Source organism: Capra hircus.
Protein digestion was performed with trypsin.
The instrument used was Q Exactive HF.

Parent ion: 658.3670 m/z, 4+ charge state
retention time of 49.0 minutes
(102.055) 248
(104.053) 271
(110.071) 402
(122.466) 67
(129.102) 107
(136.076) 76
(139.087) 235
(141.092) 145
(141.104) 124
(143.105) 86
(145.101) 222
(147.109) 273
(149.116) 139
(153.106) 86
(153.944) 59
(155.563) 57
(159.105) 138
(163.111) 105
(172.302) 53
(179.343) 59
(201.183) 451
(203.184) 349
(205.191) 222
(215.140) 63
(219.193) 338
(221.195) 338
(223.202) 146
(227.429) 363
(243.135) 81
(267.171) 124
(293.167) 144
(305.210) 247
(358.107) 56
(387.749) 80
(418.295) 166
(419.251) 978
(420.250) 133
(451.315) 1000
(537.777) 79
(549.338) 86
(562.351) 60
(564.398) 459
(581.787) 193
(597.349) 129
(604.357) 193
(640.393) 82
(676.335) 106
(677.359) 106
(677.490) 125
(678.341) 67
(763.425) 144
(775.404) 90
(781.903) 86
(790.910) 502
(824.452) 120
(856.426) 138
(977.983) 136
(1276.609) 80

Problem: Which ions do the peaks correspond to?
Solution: y1 at 451.315; y2 at 564.398; y3 at 677.490; b1 at 419.251; b3 at 676.335; b4 at 775.404; b5²⁺ at 604.357; b8²⁺ at 790.910; b9²⁺ at 856.426; b8-H2O²⁺ at 781.903; imm(E) at 102.055; imm(M) at 104.053; tag ion at 305.210

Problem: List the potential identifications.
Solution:
  [iTRAQ8plex]-NPC[Carbamidomethyl]VK[iTRAQ8plex]EEDMLELLK[iTRAQ8plex] (prob. 99%)

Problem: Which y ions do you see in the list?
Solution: y1, y2 and y3.

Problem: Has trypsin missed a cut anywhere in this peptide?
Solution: Uncut after K5; total 1.

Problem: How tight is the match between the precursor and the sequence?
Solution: The error is -7.5 ppm relative to the theoretical m/z of 658.3720.

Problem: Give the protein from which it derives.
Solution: General transcription factor IIE subunit 1 (A0A8C2NI49), residues 49 to 62 (other genes whose proteins hold it: 2).